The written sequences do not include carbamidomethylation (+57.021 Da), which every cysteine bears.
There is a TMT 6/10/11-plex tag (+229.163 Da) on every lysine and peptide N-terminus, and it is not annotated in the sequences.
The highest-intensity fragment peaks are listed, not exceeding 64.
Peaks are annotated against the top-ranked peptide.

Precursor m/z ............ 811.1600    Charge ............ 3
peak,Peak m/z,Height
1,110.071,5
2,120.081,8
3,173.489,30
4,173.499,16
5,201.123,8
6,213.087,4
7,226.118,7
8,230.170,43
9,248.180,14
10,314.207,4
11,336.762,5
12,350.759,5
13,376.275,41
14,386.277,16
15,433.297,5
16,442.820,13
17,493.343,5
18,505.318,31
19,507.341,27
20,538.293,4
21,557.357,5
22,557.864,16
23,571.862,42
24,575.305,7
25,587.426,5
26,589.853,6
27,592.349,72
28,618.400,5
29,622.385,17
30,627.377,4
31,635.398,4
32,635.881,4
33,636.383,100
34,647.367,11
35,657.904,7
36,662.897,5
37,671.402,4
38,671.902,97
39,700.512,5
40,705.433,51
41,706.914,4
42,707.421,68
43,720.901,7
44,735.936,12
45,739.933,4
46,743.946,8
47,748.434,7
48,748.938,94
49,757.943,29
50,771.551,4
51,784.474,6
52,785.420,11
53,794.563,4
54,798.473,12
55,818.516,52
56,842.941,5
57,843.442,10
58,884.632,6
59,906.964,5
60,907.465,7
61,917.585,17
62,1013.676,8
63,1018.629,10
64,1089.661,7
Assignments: 376.275 (y1 +K); 505.318 (y2 +E); 592.349 (y3 +S); 705.433 (y4 +I); 818.516 (y5 +L); 917.585 (y6 +V); 1018.629 (y7 +T); 1089.661 (y8 +A); 587.426 (b1 +K); 700.512 (b2 +L); 350.759 (b2++); 771.551 (b3 +A); 386.277 (b3++); 884.632 (b4 +L); 442.820 (b4++); 1013.676 (b5 +E); 507.341 (b5++); 571.862 (b6++ +E); 636.383 (b7++ +E); 671.902 (b8++ +A); 707.421 (b9++ +A); 757.943 (b10++ +T); 627.377 (b7-H2O++); 662.897 (b8-H2O++); 748.938 (b10-H2O++); 798.473 (b11-H2O++); 201.123 (int(TV)); 314.207 (int(TVL)); 230.170 (intact tag)
Suggested sequence: KLALEEEAATVLISEK (confidence 0.99)
PTMs: only the fixed ones | Molecular formula: C101[13C]12H194N21[15N]3O33 | Share of listed intensity explained: 76% | Order taken from the database: none

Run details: The analysed material came from Sus scrofa domesticus. Conditions of this sample: strain: Large White; material: myocardial tissue. Proteins were digested with trypsin. Mass spectrometer Orbitrap Fusion, fragmentation HCD.